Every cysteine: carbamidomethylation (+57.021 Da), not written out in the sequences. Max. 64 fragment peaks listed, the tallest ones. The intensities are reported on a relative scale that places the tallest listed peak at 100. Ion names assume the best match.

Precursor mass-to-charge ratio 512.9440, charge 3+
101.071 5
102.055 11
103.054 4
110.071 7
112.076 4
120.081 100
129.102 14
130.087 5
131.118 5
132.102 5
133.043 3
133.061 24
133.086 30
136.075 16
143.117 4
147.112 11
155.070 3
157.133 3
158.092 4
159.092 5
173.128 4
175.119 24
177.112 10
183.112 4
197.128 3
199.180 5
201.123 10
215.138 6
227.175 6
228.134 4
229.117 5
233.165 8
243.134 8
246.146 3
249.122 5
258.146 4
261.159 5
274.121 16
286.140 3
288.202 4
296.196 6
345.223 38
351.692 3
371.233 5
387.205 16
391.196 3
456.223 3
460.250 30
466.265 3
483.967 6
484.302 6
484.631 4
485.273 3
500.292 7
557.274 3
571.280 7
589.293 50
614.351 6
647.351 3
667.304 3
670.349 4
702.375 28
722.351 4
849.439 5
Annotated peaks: 102.06: immonium E, 120.08: immonium F, 133.04: immonium C(cam), 158.09: y1-NH3, 173.13: IS-CO internal, 175.12: y1, 183.11: IS-H2O internal, 199.18: LI-CO internal, 201.12: IS internal, 215.14: LE-CO internal, 227.18: LI internal, 233.17: FL-CO internal, 243.13: LE internal, 249.12: TF internal, 261.16: FL internal, 274.12: b2, 286.14: DGI internal, 288.20: y2, 345.22: y3, 351.69: y6(2+), 387.21: b3, 460.25: y4, 500.29: b4, 571.28: y5-H2O, 589.29: y5, 702.38: y6, 849.44: y7
Best match: LCLISTFLEDGIR
Estimated probability: 99%
Mods: only the fixed ones; Mass error: +5.5 ppm; Share of listed intensity explained: 64%; Bonds covered: 10 of 12; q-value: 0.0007; From protein: Surfeit locus protein 4 (SURF4, O15260); Precursor neutral mass: 1535.810 Da; Order not fixed by the main ion series: L1-C2, S5-T6

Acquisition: The sample derives from Homo sapiens. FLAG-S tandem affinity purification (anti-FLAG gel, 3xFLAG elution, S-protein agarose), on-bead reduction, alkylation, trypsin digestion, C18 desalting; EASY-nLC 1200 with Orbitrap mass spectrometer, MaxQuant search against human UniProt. Conditions of this sample: material: cells; treatment: bait: FLAG-S-USP46; extract: tandem affinity purification (anti-FLAG then S-protein). The digest was prepared with trypsin. Fragmentation: HCD; instrument: Q Exactive.